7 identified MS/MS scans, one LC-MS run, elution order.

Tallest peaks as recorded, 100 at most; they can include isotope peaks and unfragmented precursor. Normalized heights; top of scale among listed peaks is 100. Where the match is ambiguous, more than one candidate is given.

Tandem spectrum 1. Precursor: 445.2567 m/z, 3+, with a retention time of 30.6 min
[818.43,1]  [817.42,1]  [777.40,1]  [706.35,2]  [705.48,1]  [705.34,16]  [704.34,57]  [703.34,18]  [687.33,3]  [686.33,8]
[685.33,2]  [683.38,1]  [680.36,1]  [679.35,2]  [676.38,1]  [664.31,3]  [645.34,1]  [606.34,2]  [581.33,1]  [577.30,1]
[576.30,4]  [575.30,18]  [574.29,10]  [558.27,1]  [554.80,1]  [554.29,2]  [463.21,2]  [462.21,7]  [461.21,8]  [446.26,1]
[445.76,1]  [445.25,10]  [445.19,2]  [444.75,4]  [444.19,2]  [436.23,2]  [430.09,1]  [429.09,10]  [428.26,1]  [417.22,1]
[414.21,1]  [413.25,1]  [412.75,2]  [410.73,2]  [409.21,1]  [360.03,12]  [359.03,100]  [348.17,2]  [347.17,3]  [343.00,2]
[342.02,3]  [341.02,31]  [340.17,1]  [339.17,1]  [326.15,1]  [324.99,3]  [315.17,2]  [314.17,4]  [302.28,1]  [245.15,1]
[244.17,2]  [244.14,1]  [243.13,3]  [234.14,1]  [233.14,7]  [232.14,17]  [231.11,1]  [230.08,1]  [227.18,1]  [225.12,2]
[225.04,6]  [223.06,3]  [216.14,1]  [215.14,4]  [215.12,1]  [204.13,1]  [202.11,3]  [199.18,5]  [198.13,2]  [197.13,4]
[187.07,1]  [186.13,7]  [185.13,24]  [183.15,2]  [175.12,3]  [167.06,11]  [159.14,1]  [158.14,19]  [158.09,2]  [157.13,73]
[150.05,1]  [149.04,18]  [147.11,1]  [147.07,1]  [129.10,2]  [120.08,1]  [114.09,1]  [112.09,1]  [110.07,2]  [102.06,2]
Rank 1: ILSSLHGVSVHGK (highly likely)
Chemical formula: C59H100N18O17
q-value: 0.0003
Precursor neutral mass: 1332.748 Da
Explained peaks: a2 at 199.18; y1-H2O at 129.10; y11++ at 554.29; immonium H at 110.07; y8++ at 410.73; b2 at 227.18; y1 at 147.11; y7 at 683.38; y2 at 204.13

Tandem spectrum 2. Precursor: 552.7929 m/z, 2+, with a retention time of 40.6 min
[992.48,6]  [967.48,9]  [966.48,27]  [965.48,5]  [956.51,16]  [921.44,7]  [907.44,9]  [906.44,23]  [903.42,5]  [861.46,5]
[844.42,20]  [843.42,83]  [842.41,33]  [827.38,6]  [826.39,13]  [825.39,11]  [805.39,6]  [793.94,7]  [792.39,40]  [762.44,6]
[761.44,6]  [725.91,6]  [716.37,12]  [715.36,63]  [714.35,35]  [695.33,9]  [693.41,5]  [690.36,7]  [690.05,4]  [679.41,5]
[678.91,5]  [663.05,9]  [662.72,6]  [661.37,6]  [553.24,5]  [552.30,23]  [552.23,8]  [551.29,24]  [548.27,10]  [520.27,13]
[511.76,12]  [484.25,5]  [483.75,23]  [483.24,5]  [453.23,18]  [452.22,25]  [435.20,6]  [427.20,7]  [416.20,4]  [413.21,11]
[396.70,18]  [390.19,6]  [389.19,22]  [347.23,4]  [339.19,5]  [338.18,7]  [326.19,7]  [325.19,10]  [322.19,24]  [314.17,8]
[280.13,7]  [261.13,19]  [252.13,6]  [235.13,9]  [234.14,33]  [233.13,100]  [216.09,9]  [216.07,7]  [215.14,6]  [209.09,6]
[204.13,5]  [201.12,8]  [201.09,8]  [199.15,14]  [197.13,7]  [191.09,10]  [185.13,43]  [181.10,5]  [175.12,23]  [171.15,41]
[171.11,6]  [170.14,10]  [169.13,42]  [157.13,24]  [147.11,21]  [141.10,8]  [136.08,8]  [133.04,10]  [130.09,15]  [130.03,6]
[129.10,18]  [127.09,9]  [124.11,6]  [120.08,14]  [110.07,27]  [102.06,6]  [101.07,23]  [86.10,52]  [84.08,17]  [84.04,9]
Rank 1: VVTDIDDTVK (highly likely)
Chemical formula: C47H81N11O19
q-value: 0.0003
Precursor neutral mass: 1103.571 Da
Explained peaks: immonium L/I at 86.10; a2 at 171.15; y8 at 906.44; y1 at 147.11; y1-H2O at 129.10; immonium K-NH3 at 84.08; y1-NH3 at 130.09; b2 at 199.15; y8 13C at 907.44; y6 at 690.36; y7 at 805.39; y3 at 347.23
Probably mixed in: M[Oxidation]LQYVNYR, charge 2, m/z 551.77; its peaks: y1 at 175.12; b2 at 261.13; y2 at 338.18; b3 at 389.19; y3 at 452.22; y4 at 551.29; y5 at 714.35; y6 at 842.41

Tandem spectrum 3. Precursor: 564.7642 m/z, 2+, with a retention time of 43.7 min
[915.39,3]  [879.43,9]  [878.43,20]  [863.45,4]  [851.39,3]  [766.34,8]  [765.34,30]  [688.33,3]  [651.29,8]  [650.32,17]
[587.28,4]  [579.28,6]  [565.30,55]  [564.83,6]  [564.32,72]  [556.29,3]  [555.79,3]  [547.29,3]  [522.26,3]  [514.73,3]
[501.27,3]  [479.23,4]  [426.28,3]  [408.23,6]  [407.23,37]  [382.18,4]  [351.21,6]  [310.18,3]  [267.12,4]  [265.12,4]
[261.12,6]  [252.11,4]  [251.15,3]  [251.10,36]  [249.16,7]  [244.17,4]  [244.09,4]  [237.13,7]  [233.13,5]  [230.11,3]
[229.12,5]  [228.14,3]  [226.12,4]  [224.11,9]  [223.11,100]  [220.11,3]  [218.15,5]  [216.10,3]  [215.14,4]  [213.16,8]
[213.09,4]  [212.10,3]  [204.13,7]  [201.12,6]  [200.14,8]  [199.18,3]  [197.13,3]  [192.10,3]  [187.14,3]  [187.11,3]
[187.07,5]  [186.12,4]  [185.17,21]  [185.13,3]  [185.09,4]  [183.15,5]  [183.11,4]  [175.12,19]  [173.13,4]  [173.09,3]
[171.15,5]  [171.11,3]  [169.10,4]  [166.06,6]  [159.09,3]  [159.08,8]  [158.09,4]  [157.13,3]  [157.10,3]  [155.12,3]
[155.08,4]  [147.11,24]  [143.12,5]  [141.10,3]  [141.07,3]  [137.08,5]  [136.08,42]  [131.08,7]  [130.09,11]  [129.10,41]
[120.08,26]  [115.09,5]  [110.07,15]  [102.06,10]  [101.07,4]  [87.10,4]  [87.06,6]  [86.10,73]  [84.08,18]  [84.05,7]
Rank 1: SYIDAGDPYK (almost certain)
Chemical formula: C51H73N11O18
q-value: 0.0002
Precursor neutral mass: 1127.514 Da
Explained peaks: a2 at 223.11; immonium L/I at 86.10; immonium Y at 136.08; y1-H2O at 129.10; y3 at 407.23; b2 at 251.10; y7 at 765.34; y1 at 147.11; y8 at 878.43; immonium K-NH3 at 84.08; y6 at 650.32; y1-NH3 at 130.09; a2 13C at 224.11; y8 13C at 879.43; y7 13C at 766.34; DA-CO internal at 159.08; ID-CO internal at 201.12; PY internal at 261.12; y5 at 579.28; y3 13C at 408.23; ID internal at 229.12; PY-CO internal at 233.13; DA internal at 187.07; immonium Y 13C at 137.08; DAG internal at 244.09; DP-CO internal at 185.09; DP internal at 213.09; b2 13C at 252.11; immonium L/I 13C at 87.10; y2 at 310.18; y4 at 522.26

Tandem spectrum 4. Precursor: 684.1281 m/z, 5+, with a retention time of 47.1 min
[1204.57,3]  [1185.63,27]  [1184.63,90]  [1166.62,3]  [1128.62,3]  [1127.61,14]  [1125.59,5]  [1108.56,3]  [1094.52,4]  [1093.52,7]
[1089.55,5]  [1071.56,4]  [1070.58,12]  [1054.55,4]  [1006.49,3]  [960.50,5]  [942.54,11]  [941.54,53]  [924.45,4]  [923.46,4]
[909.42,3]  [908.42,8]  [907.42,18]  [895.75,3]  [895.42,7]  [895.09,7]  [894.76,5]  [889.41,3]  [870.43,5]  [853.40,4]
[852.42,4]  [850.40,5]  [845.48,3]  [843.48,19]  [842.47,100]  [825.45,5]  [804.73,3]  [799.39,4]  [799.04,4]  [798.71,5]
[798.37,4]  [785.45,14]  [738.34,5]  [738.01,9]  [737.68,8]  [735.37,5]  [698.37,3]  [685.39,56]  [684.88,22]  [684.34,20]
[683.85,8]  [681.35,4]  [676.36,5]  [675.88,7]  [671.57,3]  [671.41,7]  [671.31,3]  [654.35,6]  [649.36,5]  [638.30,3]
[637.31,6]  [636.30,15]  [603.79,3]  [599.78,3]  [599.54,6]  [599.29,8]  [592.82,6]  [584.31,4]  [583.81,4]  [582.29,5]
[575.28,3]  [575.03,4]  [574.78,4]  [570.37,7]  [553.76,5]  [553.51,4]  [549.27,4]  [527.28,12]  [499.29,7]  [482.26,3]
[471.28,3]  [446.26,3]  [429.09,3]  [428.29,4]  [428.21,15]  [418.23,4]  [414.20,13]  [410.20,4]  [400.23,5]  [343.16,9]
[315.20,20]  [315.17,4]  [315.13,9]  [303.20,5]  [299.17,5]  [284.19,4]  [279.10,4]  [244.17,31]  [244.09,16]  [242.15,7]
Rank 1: ALLHSSHLYHEATHNM[Oxidation]ASHGISVGDVSMDVGK (highly likely)
Chemical formula: C145H226N44O48S2
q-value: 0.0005
Precursor neutral mass: 3415.604 Da
Explained peaks: y9 at 907.42; y6 at 636.30; b20+++ 13C at 738.01; b20+++ at 737.68; y9 13C at 908.42; b25+++ 13C2 at 895.42; y11 at 1093.52; b25+++ 13C at 895.09; y6 13C at 637.31; b20+++ 13C2 at 738.34; y7 at 735.37; y3 at 303.20; b25+++ at 894.76; y8 at 850.40; y11 13C at 1094.52; y5 at 549.27; b14++ at 799.39; y4 at 418.23; y17++ at 853.40; y6 13C2 at 638.30; y9-H2O at 889.41; b25+++ 13C3 at 895.75; y10 at 1006.49
Probably mixed in: AIGGEVGNTAALAPK, charge 2, m/z 684.88; its peaks: b3 at 242.15; y2 at 244.17; b4 at 299.17; y3 at 315.20; b5 at 428.21; y4 at 428.29; b6 at 527.28; b7 at 584.31; y7 at 671.41; y8 at 785.45; y9 at 842.47; b10 at 870.43; y10 at 941.54; b12 at 1054.55; y11 at 1070.58; b13 at 1125.59; y12 at 1127.61; y13 at 1184.63

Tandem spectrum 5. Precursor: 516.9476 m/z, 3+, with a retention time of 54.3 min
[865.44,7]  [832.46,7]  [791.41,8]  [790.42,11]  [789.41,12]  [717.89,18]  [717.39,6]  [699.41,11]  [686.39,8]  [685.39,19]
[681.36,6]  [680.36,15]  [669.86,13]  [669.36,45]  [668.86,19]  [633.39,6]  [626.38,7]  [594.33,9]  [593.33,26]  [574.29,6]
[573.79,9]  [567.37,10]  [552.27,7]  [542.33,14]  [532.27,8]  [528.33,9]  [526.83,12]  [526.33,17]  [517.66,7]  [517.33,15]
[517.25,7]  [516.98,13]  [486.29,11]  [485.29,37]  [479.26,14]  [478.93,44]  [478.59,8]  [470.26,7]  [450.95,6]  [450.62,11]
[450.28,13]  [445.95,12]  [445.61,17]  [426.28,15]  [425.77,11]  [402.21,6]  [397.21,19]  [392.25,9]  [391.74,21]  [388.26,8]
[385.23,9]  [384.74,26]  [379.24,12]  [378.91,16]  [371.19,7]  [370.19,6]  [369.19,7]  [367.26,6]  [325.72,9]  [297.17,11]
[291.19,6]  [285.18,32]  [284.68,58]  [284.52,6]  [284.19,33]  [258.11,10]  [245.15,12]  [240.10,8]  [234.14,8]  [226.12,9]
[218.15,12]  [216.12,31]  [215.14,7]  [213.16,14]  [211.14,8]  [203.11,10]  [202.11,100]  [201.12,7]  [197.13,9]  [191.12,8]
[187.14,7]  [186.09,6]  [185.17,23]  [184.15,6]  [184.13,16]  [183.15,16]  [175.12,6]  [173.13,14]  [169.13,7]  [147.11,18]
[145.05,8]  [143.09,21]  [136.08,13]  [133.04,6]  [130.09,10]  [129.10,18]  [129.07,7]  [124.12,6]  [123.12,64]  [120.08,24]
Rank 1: VLEQLTGQSPVYSK (highly likely)
Chemical formula: C69H113N17O23
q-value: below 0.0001
Precursor neutral mass: 1547.821 Da
Explained peaks: y5 at 593.33; a2 at 185.17; y3 at 397.21; y1 at 147.11; y1-H2O at 129.10; y6 at 680.36; b2 at 213.16; immonium Y at 136.08; y5++ at 297.17; y1-NH3 at 130.09; y5 13C at 594.33; y2 at 234.14; b4 at 470.26; y8 at 865.44; y6 13C at 681.36

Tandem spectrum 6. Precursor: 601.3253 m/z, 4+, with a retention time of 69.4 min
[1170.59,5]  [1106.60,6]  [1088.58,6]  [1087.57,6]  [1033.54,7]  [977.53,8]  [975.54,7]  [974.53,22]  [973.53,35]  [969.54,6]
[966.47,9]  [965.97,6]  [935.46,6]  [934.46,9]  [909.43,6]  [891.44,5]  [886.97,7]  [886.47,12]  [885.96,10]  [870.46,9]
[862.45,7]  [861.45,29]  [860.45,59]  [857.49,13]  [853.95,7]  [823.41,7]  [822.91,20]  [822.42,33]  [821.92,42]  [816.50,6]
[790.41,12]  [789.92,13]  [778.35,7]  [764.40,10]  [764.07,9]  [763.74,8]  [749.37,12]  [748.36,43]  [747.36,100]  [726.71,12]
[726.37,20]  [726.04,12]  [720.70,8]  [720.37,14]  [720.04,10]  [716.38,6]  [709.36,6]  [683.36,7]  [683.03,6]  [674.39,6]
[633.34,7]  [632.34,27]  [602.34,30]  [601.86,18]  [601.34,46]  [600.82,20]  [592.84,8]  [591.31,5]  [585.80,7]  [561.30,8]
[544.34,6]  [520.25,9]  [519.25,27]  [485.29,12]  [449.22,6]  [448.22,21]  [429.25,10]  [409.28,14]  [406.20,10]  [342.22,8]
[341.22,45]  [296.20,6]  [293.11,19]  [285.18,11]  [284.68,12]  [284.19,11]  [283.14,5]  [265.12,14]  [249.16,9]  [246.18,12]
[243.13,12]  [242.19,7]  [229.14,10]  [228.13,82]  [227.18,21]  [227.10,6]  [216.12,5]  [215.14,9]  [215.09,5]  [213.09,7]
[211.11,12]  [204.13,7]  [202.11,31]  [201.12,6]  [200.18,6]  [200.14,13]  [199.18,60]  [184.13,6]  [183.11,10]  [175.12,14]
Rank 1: LLEYIKPDFIHVM[Oxidation]QDGQIVK (almost certain)
Chemical formula: C111H176N26O31S
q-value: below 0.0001
Precursor neutral mass: 2401.272 Da
Explained peaks: a2 at 199.18; y14++ at 821.92; y14++ 13C at 822.42; b2 at 227.18; y18+++ 13C at 726.37; y14++ 13C2 at 822.91; y14-CH4SO++ at 789.92; y18+++ at 726.04; y14-CH4SO++ 13C at 790.41; y15++ 13C at 886.47; y18+++ 13C2 at 726.71; y2 at 246.18; y15++ at 885.96; y19+++ 13C2 at 764.40; y19+++ 13C at 764.07; y8 at 934.46; y19+++ at 763.74; y14++ 13C3 at 823.41; y9 at 1033.54; y10++ at 585.80; y15++ 13C2 at 886.97; y17+++ 13C at 683.36; a2 13C at 200.18; y9-CH4SO at 969.54; y10-CH4SO at 1106.60; y17+++ at 683.03; y8 13C at 935.46; y5 at 544.34; y10 at 1170.59
Probably mixed in: LNLIDLAGSER, charge 2, m/z 600.83; its peaks: y1 at 175.12; b2 at 228.13; b3 at 341.22; y4 at 448.22; y5 at 519.25; y6 at 632.34; y7 at 747.36; y8 at 860.45; y9 at 973.53; y10 at 1087.57

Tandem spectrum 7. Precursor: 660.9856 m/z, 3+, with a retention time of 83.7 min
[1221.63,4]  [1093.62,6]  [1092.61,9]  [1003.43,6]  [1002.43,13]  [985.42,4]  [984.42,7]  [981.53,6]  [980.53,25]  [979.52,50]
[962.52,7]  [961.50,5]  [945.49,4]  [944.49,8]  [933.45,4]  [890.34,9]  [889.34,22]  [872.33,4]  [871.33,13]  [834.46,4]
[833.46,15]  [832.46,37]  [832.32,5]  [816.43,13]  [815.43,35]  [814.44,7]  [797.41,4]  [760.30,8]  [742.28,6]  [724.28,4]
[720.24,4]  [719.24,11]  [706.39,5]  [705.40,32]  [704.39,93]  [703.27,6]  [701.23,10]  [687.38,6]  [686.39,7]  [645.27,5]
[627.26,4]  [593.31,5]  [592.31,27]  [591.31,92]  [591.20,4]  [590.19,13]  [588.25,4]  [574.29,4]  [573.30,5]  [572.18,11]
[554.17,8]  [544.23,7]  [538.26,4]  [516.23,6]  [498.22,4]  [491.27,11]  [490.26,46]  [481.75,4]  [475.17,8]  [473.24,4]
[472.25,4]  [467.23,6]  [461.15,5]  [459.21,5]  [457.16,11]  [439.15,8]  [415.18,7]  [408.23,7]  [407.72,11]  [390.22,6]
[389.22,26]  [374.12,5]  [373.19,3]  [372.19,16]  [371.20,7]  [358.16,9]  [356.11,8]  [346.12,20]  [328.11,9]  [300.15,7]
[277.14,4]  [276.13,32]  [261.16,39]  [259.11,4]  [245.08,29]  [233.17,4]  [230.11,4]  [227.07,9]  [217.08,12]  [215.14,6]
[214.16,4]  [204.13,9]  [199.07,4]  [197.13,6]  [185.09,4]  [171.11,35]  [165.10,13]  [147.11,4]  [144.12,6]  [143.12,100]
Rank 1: GIEDETDEIFQLTTQGGK (almost certain)
Chemical formula: C84H133N21O34
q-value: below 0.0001
Precursor neutral mass: 1979.935 Da
Explained peaks: a2 at 143.12; y7 at 704.39; y6 at 591.31; y9 at 979.52; y5 at 490.26; y3 at 261.16; y8 at 832.46; y8-NH3 at 815.43; b2 at 171.11; y7 13C at 705.40; FQ internal at 276.13; ED internal at 245.08; y6 13C at 592.31; y4 at 389.22; y9 13C at 980.53; b8 at 889.34; DET internal at 346.12; y4-NH3 at 372.19; y8 13C at 833.46; b8-H2O at 871.33; y8-NH3 13C at 816.43; b9 at 1002.43; TD internal at 217.08; y8-H2O++ at 407.72; y5 13C at 491.27; y10 at 1092.61; ED-H2O internal at 227.07; DET-H2O internal at 328.11; IED internal at 358.16; y2 at 204.13; b8 13C at 890.34; EDET internal at 475.17; EDE-H2O internal at 356.11; b7 at 760.30; y7-H2O at 686.39; y4-H2O at 371.20; b5 at 544.23; b9-H2O at 984.42; y8-H2O at 814.44; b4 at 415.18; y8-H2O++ 13C at 408.23; b3 at 300.15; a2 13C at 144.12; y10 13C at 1093.62; b7-H2O at 742.28; y9 13C2 at 981.53; b9 13C at 1003.43; LT internal at 215.14; LT-H2O internal at 197.13; a5 at 516.23; y4 13C at 390.22; EDE internal at 374.12; y9-H2O at 961.50; TDEI internal at 459.21; y7 13C2 at 706.39; y6-H2O at 573.30; DETD internal at 461.15; y6 13C2 at 593.31; b6 at 645.27; y1 at 147.11; y5-NH3 at 473.24; TD-H2O internal at 199.07; b6-H2O at 627.26; TQ internal at 230.11; FQ internal 13C at 277.14; y9-NH3++ at 481.75; b9-H2O 13C at 985.42; y5-H2O at 472.25; y6-NH3 at 574.29; y4-NH3 13C at 373.19

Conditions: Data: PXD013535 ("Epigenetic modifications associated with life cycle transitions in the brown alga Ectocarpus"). Sample organism: Ectocarpus siliculosus. Recorded for this sample: strain: Ec32; material: histones from isolated nuclei; extract: acid-extracted histones, SDS-PAGE gel band, protease digest. The digestion used trypsin. The peptide ions were fragmented by HCD; the mass spectrometer was Q Exactive HF-X.